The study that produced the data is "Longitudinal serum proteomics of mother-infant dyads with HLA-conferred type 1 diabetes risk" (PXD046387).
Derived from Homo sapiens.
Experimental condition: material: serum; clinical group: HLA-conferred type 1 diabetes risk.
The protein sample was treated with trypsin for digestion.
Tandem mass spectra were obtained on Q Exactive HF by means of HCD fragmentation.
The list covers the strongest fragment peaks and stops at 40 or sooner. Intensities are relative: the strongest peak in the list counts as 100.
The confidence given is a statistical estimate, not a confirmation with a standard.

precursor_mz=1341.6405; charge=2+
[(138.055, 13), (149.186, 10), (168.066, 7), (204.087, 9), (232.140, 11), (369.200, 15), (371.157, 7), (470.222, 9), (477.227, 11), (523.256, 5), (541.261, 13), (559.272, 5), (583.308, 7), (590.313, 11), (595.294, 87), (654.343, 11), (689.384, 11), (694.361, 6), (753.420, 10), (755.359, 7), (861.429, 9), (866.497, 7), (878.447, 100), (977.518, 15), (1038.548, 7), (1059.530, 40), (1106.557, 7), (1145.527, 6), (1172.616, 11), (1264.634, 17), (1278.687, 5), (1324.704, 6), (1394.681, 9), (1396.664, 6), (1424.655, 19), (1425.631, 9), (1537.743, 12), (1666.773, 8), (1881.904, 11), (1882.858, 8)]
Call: TVSAEALESQELC[+57.0215]GTEVPSVPEHGR
Assignment confidence: 0.99
Runners-up: -
Modified residues: carbamidomethylation on C13; Chemical formula: C111H180N32O43S; Calculated monoisotopic mass: 2681.2603 Da; Share of listed intensity explained: 61%; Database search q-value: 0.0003; Taxon: Homo sapiens; Measured neutral mass: 2681.266 Da; Peptide ends: one end was not made by the enzyme
What each peak is:
  232.140 y2
  369.200 y3
  470.222 b5-18
  541.261 b6-18
  559.272 b6
  595.294 y5
  654.343 b7-18
  694.361 y6
  861.429 y8-17
  878.447 y8
  977.518 y9
  1106.557 y10
  1145.527 b11
  1264.634 y12
  1424.655 y13
  1537.743 y14
  1666.773 y15